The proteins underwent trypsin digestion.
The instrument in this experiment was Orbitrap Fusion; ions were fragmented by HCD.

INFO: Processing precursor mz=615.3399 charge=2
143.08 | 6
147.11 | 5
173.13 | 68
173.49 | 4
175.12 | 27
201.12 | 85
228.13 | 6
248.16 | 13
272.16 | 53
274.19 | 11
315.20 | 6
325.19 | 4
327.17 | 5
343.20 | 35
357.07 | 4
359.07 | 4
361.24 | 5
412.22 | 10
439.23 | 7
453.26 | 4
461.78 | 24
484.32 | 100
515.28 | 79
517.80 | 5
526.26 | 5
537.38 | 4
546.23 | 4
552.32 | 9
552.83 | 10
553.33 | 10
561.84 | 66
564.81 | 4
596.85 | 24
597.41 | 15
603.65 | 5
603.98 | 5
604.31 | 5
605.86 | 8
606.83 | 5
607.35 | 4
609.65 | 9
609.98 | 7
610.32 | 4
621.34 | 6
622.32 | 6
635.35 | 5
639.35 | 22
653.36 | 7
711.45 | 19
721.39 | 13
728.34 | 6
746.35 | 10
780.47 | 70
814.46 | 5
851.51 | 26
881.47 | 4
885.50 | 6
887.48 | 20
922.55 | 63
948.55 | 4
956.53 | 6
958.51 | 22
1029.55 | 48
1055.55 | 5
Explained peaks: none made
Proposed peptides: no reliable match